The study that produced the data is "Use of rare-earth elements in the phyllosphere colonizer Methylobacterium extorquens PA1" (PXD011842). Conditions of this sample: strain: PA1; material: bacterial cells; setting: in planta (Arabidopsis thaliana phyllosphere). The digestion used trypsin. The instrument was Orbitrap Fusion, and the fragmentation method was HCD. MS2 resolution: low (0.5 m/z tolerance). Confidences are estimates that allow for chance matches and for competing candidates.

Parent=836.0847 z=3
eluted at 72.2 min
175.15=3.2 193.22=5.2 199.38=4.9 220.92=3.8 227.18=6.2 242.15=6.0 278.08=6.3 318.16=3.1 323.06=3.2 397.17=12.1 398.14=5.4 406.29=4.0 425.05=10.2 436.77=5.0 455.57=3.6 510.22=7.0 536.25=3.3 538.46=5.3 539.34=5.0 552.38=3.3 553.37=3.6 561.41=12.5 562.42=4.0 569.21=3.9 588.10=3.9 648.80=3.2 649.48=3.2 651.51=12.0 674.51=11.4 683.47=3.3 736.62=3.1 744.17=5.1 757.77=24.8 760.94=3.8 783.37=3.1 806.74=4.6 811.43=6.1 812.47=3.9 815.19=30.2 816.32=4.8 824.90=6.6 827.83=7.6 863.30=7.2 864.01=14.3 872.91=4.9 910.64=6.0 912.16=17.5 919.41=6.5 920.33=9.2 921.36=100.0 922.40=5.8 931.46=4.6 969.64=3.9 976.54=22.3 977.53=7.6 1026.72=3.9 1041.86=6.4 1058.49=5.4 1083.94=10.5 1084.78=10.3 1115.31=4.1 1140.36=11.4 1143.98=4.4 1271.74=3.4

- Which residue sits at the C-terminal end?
  Arginine, i.e. R.

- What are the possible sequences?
  GYGFIQPDDGGKDVFVHISAVER
Probability: 0.98
Not ruled out: nothing close

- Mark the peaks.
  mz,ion
175.15,y1
278.08,b3
397.17,a4
425.05,b4
561.41,y5
562.42,y5 isotope
674.51,y6
757.77,y14 2+
811.43,y7
812.47,y7 isotope
815.19,y15 2+
910.64,y8
912.16,y17-H2O 2+
921.36,y17 2+
1115.31,y20 2+
1271.74,y11

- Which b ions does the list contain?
  b3 and b4.

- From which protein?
  Cold-shock protein (cspA, A0A1S1P6F4), residues 14 to 36 (other genes whose proteins hold it: 1).

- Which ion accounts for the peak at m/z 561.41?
  The peak at m/z 561.41 comes from y5, that is, the last 5 residues (SAVER), charge 1+.

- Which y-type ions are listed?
  y1, y5, y6, y7, y8, y11, y14, y15, y17 and y20.